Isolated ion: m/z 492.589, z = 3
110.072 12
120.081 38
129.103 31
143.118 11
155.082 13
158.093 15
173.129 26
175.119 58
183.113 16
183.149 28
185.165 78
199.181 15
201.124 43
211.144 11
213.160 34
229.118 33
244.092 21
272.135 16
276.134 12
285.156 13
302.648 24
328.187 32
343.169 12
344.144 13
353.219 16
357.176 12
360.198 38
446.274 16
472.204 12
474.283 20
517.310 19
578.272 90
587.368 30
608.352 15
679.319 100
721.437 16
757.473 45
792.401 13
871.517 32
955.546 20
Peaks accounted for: y6 (679.32); y5 (578.27); a2 (185.17); y1 (175.12); internal LD-28 (201.12); y3 (360.20); b2 (213.16); internal LD (229.12); b3 (328.19); internal DQ (244.09); y2-17 (272.14); y1-17 (158.09); y7 (792.40); internal DLD (344.14); internal LDQ (357.18); internal DLDQ (472.20); y3-17 (343.17)
Potential peptides:
1. VLDLDQITSMANR, 99%
Modifications: none
Chemical formula: C61H106N18O22S
Theoretical neutral mass: 1474.7450 Da
Explained intensity: 56%
Bonds covered: 7 of 12
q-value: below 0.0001
Protein: 26S proteasome non-ATPase regulatory subunit 13 (EmuJ_001148200, A0A068YGJ1)
Organism: Echinococcus multilocularis
Precursor neutral mass: 1474.745 Da

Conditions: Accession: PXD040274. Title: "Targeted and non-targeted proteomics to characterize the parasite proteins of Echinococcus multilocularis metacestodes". Sample species: Echinococcus multilocularis. The sample: material: metacestode vesicle tissue; method: nanoLC C18, Q Exactive, data-dependent label-free. Digestion enzyme: trypsin. Peptides were fragmented with HCD.